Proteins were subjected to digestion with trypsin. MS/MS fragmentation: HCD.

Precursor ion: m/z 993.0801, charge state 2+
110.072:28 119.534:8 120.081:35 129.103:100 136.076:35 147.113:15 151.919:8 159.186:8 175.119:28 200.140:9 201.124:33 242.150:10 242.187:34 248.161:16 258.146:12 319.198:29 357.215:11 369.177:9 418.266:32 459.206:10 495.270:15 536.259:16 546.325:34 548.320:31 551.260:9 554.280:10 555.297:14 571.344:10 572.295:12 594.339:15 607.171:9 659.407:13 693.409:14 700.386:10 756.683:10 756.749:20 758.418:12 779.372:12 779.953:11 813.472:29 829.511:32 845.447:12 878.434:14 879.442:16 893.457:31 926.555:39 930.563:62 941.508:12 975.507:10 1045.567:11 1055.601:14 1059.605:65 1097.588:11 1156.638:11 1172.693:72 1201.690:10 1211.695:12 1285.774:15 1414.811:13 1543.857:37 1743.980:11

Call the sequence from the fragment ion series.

Precursor (2+) at m/z 993.0801: neutral mass 1984.146 Da.

Beginning at water plus a proton (19.018), read the y ions from the C-terminus:
y1 147.113: +128.095 = K
y2 248.161: +101.048 = T
y3 319.198: +71.037 = A
y4 418.266: +99.068 = V
y5 546.325: +128.059 = Q
y6 659.407: +113.082 = L/I
y8 829.511: +170.104 = a gap consistent with A + V, or G + L/I
y9 930.563: +101.052 = T
y10 1059.605: +129.042 = E
y11 1172.693: +113.088 = L/I
y12 1285.774: +113.081 = L/I
y13 1414.811: +129.037 = E
y14 1543.857: +129.046 = E
y16 1743.980: +200.123 = a gap consistent with L/I + S, or T + V
The whole peptide (MH+) lies 241.17 above the last y ion, matching a gap consistent with K + L/I

From the N-terminus, the b series, with one proton (1.007) as its origin:
b2 242.187: +241.180 = a gap consistent with K + L/I
b 571.344: +329.157 = an open gap
b 700.386: +129.042 = E
b 813.472: +113.086 = L/I
b 926.555: +113.083 = L/I
b 1055.601: +129.046 = E
b 1156.638: +101.037 = T

Putting the steps together: [gap 241.180][gap 200.123]EELLET[gap 170.104]LQVATK. This is not a full sequence. Each L may be isoleucine.

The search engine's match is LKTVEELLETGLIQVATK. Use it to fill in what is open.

- LK: calculated 241.179, observed 241.180
- TV: calculated 200.116, observed 200.123
- GL: calculated 170.106, observed 170.104
Calculated mass 1984.146 Da; observed 1984.146 Da.

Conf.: confident, 99%
Assignments:
129.10 → y1-H2O
147.11 → y1
201.12 → TV internal
242.15 → IQ internal
242.19 → b2
248.16 → y2
319.20 → y3
418.27 → y4
459.21 → TVEE internal
546.33 → y5
571.34 → b5
659.41 → y6
700.39 → b6
813.47 → b7
829.51 → y8
926.56 → b8
930.56 → y9
1055.60 → b9
1059.61 → y10
1156.64 → b10
1172.69 → y11
1285.77 → y12
1414.81 → y13
1543.86 → y14
1743.98 → y16